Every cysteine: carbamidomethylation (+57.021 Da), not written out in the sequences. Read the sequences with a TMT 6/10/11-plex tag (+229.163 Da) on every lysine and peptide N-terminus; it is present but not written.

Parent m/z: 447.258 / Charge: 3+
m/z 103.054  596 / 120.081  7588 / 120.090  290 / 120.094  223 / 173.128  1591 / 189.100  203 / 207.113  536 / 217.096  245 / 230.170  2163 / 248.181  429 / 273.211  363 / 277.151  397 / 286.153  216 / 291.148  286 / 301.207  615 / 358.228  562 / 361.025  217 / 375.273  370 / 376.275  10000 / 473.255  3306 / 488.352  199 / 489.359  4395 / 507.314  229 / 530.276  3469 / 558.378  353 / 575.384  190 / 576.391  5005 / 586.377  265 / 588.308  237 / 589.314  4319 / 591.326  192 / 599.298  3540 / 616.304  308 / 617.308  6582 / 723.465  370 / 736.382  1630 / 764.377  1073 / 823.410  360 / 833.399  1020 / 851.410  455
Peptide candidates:
1) AGDGSFSLK: secure, 99%
Mods: only the fixed ones
Elemental formula: C54[13C]8H100N12[15N]2O18
Theoretical neutral mass: 1338.7549 Da
Observed mass: 1338.752 Da
Order not fixed by the main ion series: none
Fragment matches:
y1 376.28
F immonium 120.08
b5 617.31
y3 576.39
y2 489.36
a5 589.31
b5-H2O 599.30
b4 530.28
b3 473.26
tag ion 230.17
a6 736.38
b6 764.38
b7-H2O 833.40
b1 301.21
b2 358.23
b7 851.41
y4 723.47
a1 273.21
a7 823.41
y3-H2O 558.38

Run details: Species of origin: Arabidopsis thaliana. Liquid nitrogen grinding, urea lysis, TCA precipitation, trypsin digestion, TMT 6-plex labelling, high pH RP-HPLC into 18 fractions, nanoLC-MS/MS on Q Exactive with EASY-nLC 1000. The sample: material: seedling. Digestion: trypsin. Fragment spectra were generated by HCD and measured on Q Exactive.